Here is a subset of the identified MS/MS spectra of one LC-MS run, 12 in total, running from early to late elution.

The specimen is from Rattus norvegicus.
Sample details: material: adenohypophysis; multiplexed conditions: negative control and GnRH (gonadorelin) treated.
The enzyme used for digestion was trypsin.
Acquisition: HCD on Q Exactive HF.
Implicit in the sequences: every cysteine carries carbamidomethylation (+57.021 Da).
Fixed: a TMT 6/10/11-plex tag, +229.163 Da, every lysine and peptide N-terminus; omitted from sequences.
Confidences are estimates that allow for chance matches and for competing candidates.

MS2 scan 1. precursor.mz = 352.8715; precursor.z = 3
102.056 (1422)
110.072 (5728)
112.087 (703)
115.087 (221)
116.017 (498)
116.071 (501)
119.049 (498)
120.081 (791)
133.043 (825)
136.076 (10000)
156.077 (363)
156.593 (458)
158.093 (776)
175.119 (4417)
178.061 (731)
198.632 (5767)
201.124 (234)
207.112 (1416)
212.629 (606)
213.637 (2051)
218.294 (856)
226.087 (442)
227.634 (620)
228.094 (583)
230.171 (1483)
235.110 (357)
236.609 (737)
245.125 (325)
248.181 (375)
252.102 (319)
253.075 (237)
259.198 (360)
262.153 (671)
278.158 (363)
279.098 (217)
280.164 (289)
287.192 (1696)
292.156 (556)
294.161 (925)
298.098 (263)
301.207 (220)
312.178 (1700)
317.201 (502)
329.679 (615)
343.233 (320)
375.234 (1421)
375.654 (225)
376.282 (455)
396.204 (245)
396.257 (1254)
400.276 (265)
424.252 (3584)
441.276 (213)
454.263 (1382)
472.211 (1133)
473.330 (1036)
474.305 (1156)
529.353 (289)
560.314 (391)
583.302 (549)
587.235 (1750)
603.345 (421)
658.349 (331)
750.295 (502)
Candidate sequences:
#1 HSEVTVR, strong
Modifications: only the fixed ones
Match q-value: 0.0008
Peak assignments: 175.119: y1, 375.234: y3, 474.305: y4, 603.345: y5, 454.263: b2, 227.634: b2 2+, 583.302: b3, 292.156: b3 2+, 158.093: y1-NH3, 102.056: immonium E, 110.072: immonium H, 112.087: immonium R-NH3, 230.171: whole tag

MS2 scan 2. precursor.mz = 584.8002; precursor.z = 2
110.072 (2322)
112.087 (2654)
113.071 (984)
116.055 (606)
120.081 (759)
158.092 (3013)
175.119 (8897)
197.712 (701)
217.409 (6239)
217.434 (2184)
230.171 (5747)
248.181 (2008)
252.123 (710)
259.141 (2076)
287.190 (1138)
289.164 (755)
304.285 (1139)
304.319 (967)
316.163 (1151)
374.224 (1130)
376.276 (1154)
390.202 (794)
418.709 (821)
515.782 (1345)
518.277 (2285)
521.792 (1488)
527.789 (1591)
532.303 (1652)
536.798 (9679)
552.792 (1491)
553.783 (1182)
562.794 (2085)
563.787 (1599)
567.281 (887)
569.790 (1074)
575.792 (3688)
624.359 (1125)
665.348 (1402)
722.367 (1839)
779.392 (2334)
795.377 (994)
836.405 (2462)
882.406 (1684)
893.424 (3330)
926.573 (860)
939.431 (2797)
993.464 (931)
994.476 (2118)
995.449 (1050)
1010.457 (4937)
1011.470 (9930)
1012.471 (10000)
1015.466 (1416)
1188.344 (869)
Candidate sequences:
#1 GSGSFGGGGTR, very strong
Modifications: only the fixed ones
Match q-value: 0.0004
Peak assignments: 175.119: y1, 390.202: y4, 795.377: y9, 882.406: y10, 287.190: b1, 374.224: b2, 518.277: b4, 665.348: b5, 722.367: b6, 779.392: b7, 836.405: b8, 893.424: b9, 994.476: b10, 158.092: y1-NH3, 259.141: y2-NH3, 316.163: y3-NH3, 575.792: p-H2O 2+, 112.087: immonium R-NH3, 120.081: immonium F, 230.171: whole tag

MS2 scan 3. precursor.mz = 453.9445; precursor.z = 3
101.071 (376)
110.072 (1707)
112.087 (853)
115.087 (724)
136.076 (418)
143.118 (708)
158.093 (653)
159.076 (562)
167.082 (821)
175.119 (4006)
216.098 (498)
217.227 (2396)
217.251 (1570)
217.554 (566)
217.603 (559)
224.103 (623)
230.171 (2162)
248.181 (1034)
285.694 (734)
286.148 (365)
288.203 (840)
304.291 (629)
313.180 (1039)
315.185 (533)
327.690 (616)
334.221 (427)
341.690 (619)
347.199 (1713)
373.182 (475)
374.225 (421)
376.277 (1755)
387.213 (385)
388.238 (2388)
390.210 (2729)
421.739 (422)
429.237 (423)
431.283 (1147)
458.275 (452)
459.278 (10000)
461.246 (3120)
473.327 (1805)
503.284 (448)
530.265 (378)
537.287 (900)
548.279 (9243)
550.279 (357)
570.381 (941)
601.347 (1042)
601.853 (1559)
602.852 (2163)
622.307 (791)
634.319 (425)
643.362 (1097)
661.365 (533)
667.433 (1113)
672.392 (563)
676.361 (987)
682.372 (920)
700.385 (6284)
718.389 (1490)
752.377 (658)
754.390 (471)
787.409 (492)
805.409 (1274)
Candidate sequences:
#1 GSYRPPPK, strong
Modifications: only the fixed ones
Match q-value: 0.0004
Peak assignments: 376.277: y1, 473.327: y2, 570.381: y3, 285.694: y3 2+, 667.433: y4, 334.221: y4 2+, 374.225: b2, 537.287: b3, 347.199: b4 2+, 676.361: b4-NH3, 387.213: b5-NH3 2+, 112.087: immonium R-NH3, 136.076: immonium Y, 230.171: whole tag

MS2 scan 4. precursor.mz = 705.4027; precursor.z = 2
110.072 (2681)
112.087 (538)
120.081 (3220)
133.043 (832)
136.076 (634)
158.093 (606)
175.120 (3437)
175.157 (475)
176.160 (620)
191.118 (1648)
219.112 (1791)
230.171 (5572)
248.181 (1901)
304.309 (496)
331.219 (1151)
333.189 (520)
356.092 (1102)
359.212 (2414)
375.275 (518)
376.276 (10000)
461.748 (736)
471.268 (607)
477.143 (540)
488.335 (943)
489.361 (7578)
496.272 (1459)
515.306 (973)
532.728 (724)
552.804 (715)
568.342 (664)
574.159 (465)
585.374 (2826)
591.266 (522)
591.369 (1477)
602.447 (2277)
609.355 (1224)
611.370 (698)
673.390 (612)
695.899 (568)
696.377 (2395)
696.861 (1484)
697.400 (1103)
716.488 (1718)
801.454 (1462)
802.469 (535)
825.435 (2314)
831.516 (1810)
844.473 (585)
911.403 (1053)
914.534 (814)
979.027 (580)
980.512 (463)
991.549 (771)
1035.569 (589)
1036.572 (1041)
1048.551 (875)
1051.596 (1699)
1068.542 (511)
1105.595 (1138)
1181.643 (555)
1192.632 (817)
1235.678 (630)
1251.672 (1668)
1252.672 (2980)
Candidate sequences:
#1 EHLSEPLSLR, very strong
Modifications: only the fixed ones
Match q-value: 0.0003
Peak assignments: 175.120: y1, 585.374: y5, 801.454: y7, 914.534: y8, 1051.596: y9, 359.212: b1, 496.272: b2, 609.355: b3, 696.377: b4, 825.435: b5, 461.748: b6 2+, 1035.569: b7, 1235.678: b9, 158.093: y1-NH3, 568.342: y5-NH3, 697.400: y6-NH3, 552.804: b8-H2O 2+, 331.219: a1, 110.072: immonium H, 112.087: immonium R-NH3, 230.171: whole tag

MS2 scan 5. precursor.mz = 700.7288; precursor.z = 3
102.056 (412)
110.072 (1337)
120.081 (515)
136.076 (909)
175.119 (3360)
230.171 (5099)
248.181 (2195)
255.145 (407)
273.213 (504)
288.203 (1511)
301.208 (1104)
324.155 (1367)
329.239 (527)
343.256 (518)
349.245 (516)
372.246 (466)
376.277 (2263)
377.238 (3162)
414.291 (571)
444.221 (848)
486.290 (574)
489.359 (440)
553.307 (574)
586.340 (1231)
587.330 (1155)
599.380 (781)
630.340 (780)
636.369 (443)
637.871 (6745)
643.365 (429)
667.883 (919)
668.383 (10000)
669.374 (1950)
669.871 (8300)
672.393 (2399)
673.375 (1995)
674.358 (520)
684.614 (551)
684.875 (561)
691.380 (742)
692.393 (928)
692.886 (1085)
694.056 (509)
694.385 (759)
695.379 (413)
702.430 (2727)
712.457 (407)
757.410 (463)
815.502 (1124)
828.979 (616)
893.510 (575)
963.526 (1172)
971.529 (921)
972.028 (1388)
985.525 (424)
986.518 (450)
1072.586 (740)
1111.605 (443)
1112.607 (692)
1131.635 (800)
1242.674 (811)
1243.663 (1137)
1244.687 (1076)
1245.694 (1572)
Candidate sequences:
#1 AANILEGACGLKPGDR, strong
Modifications: only the fixed ones
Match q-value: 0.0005
Peak assignments: 175.119: y1, 444.221: y4, 1131.635: y8, 630.340: y10 2+, 301.208: b1, 372.246: b2, 486.290: b3, 599.380: b4, 712.457: b5, 828.979: b12 2+, 963.526: b15 2+, 273.213: a1, 102.056: immonium E, 230.171: whole tag

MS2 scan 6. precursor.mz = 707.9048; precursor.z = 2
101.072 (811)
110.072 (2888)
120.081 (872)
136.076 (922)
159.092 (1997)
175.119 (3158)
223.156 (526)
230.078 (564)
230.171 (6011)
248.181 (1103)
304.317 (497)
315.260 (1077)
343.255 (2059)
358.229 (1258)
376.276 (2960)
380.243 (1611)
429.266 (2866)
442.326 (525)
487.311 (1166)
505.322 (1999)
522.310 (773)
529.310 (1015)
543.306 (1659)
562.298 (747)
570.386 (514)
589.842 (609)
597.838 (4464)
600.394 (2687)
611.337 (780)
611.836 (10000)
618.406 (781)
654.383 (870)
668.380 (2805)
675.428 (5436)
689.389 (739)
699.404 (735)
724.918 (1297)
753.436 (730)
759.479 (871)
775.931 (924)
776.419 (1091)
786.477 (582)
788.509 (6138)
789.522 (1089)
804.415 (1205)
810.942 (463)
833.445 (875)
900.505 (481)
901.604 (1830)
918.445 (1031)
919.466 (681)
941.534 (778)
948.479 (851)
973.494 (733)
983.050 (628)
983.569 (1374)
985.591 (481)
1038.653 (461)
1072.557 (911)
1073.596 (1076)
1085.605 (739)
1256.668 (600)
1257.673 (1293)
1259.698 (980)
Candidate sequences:
#1 LVQENQWLR, strong
Modifications: only the fixed ones
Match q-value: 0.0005
Peak assignments: 175.119: y1, 973.494: y7, 1072.557: y8, 343.255: b1, 442.326: b2, 570.386: b3, 941.534: b6, 315.260: a1, 699.404: p-NH3 2+, 101.072: immonium Q, 159.092: immonium W, 230.171: whole tag
Probable second peptide in the scan: GKDYYHILGIEK, charge 3, m/z 708.42; its peaks: 376.276: y1, 505.322: y2, 618.406: y3, 675.428: y4, 759.479: b3, 788.509: y5, 901.604: y6, 1038.653: y7, 1085.605: b5

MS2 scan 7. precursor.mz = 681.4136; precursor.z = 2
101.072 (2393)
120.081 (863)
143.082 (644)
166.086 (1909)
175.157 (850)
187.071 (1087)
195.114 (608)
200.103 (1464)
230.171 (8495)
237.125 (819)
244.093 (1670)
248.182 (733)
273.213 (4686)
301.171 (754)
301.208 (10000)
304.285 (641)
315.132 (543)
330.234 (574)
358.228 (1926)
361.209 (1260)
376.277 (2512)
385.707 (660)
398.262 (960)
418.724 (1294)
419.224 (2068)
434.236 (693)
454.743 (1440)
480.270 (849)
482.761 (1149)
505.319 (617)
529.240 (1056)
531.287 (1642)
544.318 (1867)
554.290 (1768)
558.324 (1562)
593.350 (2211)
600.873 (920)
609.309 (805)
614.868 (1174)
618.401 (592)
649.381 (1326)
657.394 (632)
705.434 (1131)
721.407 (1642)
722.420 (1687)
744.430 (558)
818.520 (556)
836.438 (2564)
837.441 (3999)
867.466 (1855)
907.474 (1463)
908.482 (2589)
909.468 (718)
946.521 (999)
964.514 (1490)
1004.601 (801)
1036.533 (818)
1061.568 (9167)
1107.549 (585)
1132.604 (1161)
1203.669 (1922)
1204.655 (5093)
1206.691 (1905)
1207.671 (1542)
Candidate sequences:
#1 QWLSLEK, strong
Modifications: only the fixed ones
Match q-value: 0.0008
Peak assignments: 376.277: y1, 505.319: y2, 618.401: y3, 705.434: y4, 818.520: y5, 1004.601: y6, 358.228: b1, 657.394: b3, 744.430: b4, 330.234: a1, 101.072: immonium Q, 230.171: whole tag

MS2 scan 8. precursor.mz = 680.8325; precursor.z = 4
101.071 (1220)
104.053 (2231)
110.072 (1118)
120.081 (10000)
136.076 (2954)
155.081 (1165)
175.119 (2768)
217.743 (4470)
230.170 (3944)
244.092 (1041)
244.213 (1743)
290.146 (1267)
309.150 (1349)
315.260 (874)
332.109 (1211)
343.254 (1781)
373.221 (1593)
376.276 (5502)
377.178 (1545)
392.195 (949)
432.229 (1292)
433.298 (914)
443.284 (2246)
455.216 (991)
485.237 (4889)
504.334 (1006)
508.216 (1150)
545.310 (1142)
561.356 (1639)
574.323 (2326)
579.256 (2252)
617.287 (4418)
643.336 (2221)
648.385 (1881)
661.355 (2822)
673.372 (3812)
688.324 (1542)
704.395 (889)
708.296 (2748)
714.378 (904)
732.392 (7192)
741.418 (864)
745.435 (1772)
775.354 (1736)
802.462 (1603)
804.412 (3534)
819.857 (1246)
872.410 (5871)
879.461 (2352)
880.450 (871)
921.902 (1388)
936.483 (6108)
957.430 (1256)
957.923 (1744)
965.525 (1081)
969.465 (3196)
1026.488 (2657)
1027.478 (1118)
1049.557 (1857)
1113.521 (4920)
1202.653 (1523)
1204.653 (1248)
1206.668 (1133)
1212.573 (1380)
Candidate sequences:
#1 NVMSAFGLTDDQVSGPPSAPTEDR, very strong
Modifications: only the fixed ones
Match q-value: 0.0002
Peak assignments: 175.119: y1, 290.146: y2, 617.287: y5, 309.150: y5 2+, 688.324: y6, 775.354: y7, 872.410: y8, 969.465: y9, 485.237: y9 2+, 1026.488: y10, 1113.521: y11, 1212.573: y12, 443.284: b2, 574.323: b3, 661.355: b4, 732.392: b5, 879.461: b6, 936.483: b7, 1049.557: b8, 643.336: b4-H2O, 714.378: b5-H2O, 704.395: a5, 155.081: internal GP, 244.092: internal DQ, 332.109: internal TDD, 101.071: immonium Q, 104.053: immonium M, 120.081: immonium F, 230.170: whole tag

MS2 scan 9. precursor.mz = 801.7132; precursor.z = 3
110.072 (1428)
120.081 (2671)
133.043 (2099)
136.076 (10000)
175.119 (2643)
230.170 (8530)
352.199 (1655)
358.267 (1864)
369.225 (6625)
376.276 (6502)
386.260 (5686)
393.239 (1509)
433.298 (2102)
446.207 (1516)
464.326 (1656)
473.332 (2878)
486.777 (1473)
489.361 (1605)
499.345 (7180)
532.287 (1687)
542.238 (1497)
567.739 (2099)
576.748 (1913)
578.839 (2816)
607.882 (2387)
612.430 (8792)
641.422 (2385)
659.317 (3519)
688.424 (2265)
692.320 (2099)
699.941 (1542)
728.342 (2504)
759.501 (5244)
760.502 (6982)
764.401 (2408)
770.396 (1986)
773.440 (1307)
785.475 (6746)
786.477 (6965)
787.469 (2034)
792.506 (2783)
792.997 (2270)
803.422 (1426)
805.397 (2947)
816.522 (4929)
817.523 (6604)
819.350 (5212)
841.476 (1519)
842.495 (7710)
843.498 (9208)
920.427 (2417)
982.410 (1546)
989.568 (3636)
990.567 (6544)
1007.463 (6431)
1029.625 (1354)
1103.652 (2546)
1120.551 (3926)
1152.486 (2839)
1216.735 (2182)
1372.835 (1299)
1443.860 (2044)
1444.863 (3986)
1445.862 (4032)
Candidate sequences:
#1 DGEGACYTSLISDICYPPR, very strong
Modifications: only the fixed ones
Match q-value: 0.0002
Peak assignments: 175.119: y1, 369.225: y3, 532.287: y4, 692.320: y5, 805.397: y6, 920.427: y7, 1007.463: y8, 1120.551: y9, 659.317: b5, 819.350: b6, 982.410: b7, 352.199: y3-NH3, 1152.486: b9-H2O, 133.043: immonium C(cam), 136.076: immonium Y, 230.170: whole tag
Probable second peptide in the scan: GVLLFGPPGTGK, charge 2, m/z 801.00; its peaks: 376.276: y1, 386.260: b2, 433.298: y2, 499.345: b3, 612.430: b4, 759.501: b5, 785.475: y6, 816.522: b6, 842.495: y7

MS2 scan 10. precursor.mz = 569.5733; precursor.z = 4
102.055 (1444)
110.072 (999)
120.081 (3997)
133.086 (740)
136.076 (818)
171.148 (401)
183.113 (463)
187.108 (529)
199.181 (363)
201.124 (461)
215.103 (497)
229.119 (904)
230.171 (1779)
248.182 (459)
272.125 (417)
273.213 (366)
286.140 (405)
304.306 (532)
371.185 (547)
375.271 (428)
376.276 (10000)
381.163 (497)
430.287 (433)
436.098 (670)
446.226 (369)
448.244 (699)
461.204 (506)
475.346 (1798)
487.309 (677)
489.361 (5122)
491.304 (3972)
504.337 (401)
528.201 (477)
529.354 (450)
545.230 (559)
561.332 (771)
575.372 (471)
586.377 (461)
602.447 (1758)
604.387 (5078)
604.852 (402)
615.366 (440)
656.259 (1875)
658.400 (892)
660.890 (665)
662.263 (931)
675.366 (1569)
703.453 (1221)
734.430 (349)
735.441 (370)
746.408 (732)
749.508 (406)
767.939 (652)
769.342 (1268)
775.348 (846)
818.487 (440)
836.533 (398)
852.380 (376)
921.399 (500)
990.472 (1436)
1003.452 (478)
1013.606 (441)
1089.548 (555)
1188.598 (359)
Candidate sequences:
#1 MSINAEDVVVGDLVEVK, very strong
Modifications: only the fixed ones
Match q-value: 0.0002
Peak assignments: 376.276: y1, 475.346: y2, 604.387: y3, 703.453: y4, 448.244: b2, 561.332: b3, 675.366: b4, 746.408: b5, 990.472: b7, 1089.548: b8, 1188.598: b9, 586.377: y3-H2O, 272.125: internal VGD, 286.140: internal GDL, 102.055: immonium E, 230.171: whole tag

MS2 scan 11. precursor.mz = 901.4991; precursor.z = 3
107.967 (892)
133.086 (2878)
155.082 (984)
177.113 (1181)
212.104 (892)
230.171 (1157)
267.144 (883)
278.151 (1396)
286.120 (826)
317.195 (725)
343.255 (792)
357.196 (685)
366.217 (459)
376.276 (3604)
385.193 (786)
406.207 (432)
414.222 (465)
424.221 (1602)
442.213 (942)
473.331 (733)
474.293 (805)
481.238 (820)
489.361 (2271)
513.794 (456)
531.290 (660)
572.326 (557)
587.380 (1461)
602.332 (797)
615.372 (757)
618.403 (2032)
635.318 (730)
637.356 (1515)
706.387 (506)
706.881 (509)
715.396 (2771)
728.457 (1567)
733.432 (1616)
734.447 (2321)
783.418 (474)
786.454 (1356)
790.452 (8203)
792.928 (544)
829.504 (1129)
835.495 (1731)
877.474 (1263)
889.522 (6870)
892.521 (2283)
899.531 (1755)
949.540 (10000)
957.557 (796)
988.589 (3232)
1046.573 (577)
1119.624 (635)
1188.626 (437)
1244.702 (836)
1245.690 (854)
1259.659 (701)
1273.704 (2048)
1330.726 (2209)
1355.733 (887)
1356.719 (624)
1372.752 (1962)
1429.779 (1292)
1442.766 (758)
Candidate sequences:
#1 IMLFTGGPPTQGPGMVVGDELK, very strong
Modifications: only the fixed ones
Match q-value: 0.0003
Peak assignments: 376.276: y1, 489.361: y2, 618.403: y3, 733.432: y4, 790.452: y5, 889.522: y6, 988.589: y7, 1119.624: y8, 1273.704: y10, 637.356: y10 2+, 1330.726: y11, 877.474: y15 2+, 343.255: b1, 474.293: b2, 587.380: b3, 734.447: b4, 835.495: b5, 892.521: b6, 949.540: b7, 1244.702: b10, 1372.752: b11, 1429.779: b12, 1355.733: b11-NH3, 155.082: internal GP, 212.104: internal GGP, 286.120: internal PGM, 385.193: internal PGMV, 424.221: internal PPTQ, 481.238: internal PPTQG, 230.171: whole tag

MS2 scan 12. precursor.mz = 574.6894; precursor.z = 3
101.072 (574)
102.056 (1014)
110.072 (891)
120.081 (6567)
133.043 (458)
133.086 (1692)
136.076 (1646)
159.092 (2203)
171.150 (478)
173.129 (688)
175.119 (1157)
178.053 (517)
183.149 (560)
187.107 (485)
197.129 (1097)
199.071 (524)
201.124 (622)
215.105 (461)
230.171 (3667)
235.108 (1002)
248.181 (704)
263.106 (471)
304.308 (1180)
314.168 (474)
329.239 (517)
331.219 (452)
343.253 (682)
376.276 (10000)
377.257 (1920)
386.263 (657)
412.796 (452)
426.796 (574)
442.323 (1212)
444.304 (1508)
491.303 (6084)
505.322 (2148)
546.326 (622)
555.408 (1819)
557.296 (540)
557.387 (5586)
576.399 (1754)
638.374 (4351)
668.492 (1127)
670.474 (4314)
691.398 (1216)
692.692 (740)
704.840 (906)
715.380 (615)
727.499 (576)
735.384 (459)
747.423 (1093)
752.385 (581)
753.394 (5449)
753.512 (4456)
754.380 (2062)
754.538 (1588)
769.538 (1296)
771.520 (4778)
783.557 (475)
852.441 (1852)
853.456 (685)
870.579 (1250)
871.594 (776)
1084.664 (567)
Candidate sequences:
#1 TLLLTVVDFDK, very strong
Modifications: only the fixed ones
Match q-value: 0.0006
Peak assignments: 376.276: y1, 491.303: y2, 638.374: y3, 753.394: y4, 331.219: b1, 444.304: b2, 557.387: b3, 670.474: b4, 771.520: b5, 870.579: b6, 1084.664: b8, 735.384: y4-H2O, 753.512: b5-H2O, 173.129: internal TV-CO, 187.107: internal VD-CO, 201.124: internal TV, 215.105: internal VD, 120.081: immonium F, 230.171: whole tag